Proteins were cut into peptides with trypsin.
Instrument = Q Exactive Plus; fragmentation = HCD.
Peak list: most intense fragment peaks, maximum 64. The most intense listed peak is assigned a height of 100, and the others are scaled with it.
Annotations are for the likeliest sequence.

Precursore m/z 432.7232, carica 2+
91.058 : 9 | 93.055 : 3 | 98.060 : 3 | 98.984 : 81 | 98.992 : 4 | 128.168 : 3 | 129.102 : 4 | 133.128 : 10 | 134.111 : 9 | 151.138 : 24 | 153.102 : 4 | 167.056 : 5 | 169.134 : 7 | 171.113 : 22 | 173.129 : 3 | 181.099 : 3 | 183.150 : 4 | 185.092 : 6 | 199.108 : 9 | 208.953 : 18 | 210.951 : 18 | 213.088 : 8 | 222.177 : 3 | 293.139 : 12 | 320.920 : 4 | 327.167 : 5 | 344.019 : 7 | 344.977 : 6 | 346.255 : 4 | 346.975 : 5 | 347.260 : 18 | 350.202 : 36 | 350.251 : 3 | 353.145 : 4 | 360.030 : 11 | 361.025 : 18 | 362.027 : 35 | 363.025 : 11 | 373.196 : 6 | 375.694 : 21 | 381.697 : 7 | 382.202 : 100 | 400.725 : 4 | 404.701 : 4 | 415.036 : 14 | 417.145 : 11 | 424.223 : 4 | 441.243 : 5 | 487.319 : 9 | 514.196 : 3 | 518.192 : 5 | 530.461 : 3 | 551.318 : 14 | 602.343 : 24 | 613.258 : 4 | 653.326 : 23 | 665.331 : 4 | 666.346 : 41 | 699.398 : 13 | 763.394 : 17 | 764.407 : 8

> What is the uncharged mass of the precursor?
Computed: 863.432 Da. Method: (m/z − 1.00728) × 2.

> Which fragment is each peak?
151.14,y1 +K[Label:2H(4)]
347.26,y3 +PV
551.32,y5 +GM[Oxidation]
666.35,y6 +D
763.39,y7 +P
382.20,y7++
199.11,b2 +TP
518.19,b5 +DGM[Oxidation]
133.13,y1-H2O
134.11,y1-NH3
487.32,y5-CH4SO
602.34,y6-CH4SO
699.40,y7-CH4SO
350.20,y7-CH4SO++
373.20,y7-H2O++
181.10,b2-H2O
353.15,b4-H2O
171.11,a2
400.73,precursor-CH4SO++
417.15,internal PDGM[Oxidation]
514.20,internal PDGM[Oxidation]P

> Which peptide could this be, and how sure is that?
{"TPDGM[Oxidation]PVK[Label:2H(4)]": "98%"}

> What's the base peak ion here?
You are looking at y7++ at m/z 382.202, which corresponds to the last 7 residues (PDGMPVK), charge 2+.

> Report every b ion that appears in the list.
b2 and b5.

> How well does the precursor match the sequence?
Expected m/z 432.7253; deviation -4.9 ppm.